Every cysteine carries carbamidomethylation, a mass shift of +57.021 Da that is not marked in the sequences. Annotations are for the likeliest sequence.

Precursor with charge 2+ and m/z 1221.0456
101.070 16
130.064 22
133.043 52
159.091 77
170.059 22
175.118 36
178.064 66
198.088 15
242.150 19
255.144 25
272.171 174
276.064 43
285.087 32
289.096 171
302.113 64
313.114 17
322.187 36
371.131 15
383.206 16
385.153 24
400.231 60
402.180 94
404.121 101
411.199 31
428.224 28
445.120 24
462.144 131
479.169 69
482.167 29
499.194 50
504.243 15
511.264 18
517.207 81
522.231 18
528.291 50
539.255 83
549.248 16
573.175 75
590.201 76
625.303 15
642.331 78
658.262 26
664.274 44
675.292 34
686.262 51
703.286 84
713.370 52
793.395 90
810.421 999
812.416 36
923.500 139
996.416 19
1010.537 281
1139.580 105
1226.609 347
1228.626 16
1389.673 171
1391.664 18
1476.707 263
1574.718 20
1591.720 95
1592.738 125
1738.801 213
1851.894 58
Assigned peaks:
mz,ion
175.118,y(1)
272.171,y(2)
400.231,y(3)
528.291,y(4)
642.331,y(5)
713.370,y(6)
810.421,y(7)
923.500,y(8)
1010.537,y(9)
1139.580,y(10)
1226.609,y(11)
1389.673,y(12)
1476.707,y(13)
1591.720,y(14)
1738.801,y(15)
1851.894,y(16)
302.113,b(2)
462.144,b(3)
590.201,b(4)
703.286,b(5)
255.144,y(2)-17
383.206,y(3)-17
511.264,y(4)-17
625.303,y(5)-17
793.395,y(7)-17
1574.718,y(14)-17
573.175,b(4)-17
686.262,b(5)-17
675.292,a(5)
242.150,internal QL
276.064,internal DC
289.096,internal CQ
402.180,internal CQL
404.121,internal DCQ
411.199,internal PANQ
504.243,internal QLFD
517.207,internal DCQL
539.255,internal PANQQ
549.248,internal CQLF
101.070,imm. Q
133.043,imm. C(cam)
159.091,imm. W
Best candidate: WDCQLFDSYSESLPANQQPR
Reliability: very strong
Not ruled out: none found
Modified residues: only the fixed ones
Calculated mass: 2440.0754 Da
Precursor mass error: +0.5 ppm
Intensity explained: 86%
Cleavages seen: 18 of 19
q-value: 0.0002
Stretches of unproven order: W1-D2

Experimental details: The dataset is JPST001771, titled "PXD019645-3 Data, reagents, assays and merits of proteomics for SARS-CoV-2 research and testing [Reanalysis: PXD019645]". The sample: material: cells. Protein digestion was performed with trypsin. Spectrometer: Orbitrap Fusion Lumos.